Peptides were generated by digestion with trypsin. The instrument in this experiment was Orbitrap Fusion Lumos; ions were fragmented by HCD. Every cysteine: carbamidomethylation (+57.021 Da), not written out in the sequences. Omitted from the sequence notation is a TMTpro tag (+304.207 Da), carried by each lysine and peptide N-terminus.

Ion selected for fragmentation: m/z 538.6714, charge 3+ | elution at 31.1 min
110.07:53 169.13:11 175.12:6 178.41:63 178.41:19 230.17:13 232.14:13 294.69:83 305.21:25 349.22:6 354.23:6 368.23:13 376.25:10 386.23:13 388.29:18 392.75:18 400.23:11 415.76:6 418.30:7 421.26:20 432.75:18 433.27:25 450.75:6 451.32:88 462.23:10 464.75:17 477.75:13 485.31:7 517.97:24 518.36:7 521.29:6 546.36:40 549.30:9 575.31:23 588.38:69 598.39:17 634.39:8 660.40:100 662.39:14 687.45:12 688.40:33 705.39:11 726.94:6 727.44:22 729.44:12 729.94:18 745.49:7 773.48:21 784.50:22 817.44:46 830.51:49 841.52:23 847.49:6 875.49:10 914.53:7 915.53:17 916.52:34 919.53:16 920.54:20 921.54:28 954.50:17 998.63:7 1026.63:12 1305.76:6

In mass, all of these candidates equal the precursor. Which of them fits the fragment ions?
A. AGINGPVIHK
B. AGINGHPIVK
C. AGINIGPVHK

Choose C, AGINIGPVHK. b and y ions matched: 8 for A, 5 for B and 15 for C.

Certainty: almost certain
Marked peaks: y1 = 451.32 | y2 = 588.38 | y2 2+ = 294.69 | y3 = 687.45 | y4 = 784.50 | y4 2+ = 392.75 | y5 = 841.52 | y5 2+ = 421.26 | b1 = 376.25 | b2 = 433.27 | b3 = 546.36 | b4 = 660.40 | b5 = 773.48 | b6 = 830.51 | b8 = 1026.63 | a3 = 518.36 | a5 = 745.49 | a8 = 998.63 | Imm-H = 110.07 | tag ion = 305.21